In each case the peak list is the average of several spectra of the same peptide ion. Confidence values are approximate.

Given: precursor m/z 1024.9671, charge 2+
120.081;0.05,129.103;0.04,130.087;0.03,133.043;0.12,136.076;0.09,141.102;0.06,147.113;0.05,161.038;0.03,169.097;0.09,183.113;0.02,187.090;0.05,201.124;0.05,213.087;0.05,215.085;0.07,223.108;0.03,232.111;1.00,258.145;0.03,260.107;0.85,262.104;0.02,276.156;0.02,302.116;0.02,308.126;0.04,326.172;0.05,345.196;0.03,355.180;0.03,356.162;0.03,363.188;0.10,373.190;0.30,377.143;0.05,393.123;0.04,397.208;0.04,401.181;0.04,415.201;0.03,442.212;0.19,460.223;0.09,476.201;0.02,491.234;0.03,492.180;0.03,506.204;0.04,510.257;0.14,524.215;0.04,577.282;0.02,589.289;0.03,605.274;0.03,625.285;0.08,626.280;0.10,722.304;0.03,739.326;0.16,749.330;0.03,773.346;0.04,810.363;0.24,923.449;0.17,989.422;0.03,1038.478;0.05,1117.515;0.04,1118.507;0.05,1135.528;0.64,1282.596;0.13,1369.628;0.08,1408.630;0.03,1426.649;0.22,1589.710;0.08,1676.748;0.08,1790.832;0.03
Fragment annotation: y(1) (147.113), y(2) (276.156), y(3) (363.188), y(4) (510.257), y(5) (625.285), y(6) (739.326), y(7) (810.363), y(8) (923.449), y(9) (1038.478), y(10) (1135.528), y(12) (1369.628), y(13) (1426.649), y(14) (1589.710), y(15) (1676.748), b(2) (260.107), b(3) (373.190), b(4) (460.223), y(1)-H2O (129.103), y(1)-NH3 (130.087), y(2)-H2O (258.145), y(6)-NH3 (722.304), y(10)-H2O (1117.515), y(10)-NH3 (1118.507), y(13)-H2O (1408.630), b(3)-H2O (355.180), b(4)-H2O (442.212), b(5)-H2O (605.274), a(1) (133.043), a(2) (232.111), a(3) (345.196), int. LS-H2O (183.113), int. LS (201.124), int. PD (213.087), int. SYG (308.126), int. PDI (326.172), int. NDF (377.143), int. PDIA (397.208), int. PDIAND (626.280), F immonium (120.081), Y immonium (136.076)
Match: C(cam)VLSYGAF(ox)PDIANDFSEK
Certainty: 0.99
PTMs: carbamidomethylation on C1 and oxidation on F8
Theoretical neutral mass: 2047.9197 Da
Matched intensity: 85%
Residues the ladder does not order: C1-V2, A7-F8

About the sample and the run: Species of origin: Escherichia coli. Dissociation method: HCD.